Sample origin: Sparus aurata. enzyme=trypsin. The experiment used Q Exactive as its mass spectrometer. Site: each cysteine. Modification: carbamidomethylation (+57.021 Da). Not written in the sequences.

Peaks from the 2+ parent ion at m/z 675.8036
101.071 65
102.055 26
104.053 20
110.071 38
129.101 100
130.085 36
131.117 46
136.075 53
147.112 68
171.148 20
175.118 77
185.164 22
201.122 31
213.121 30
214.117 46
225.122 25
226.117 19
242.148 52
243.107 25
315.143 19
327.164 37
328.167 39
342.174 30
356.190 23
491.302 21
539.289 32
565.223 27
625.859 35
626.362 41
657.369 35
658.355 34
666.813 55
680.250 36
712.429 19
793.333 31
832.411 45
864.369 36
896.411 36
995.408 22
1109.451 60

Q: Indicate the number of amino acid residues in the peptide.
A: 11 residues long.

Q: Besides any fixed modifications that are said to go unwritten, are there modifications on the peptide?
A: No.

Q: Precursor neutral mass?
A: By the relation M = (m/z − 1.00728) × 2, M is 1349.593 Da.

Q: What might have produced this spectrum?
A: IQNMALDCEEK
Estimated confidence: confident, 99%

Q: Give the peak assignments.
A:
m/z 147.112: y1
m/z 565.223: y4
m/z 680.250: y5
m/z 793.333: y6
m/z 864.369: y7
m/z 995.408: y8
m/z 1109.451: y9
m/z 242.148: b2
m/z 356.190: b3
m/z 129.101: y1-H2O
m/z 130.085: y1-NH3
m/z 225.122: b2-NH3
m/z 101.071: immonium Q
m/z 102.055: immonium E
m/z 104.053: immonium M

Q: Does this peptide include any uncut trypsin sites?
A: No, none.

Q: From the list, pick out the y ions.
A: y1, y4, y5, y6, y7, y8 and y9.

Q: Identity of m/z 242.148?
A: m/z 242.148 corresponds to b2, i.e. the first 2 residues (IQ), charge 1+.

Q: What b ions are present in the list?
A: b2 and b3.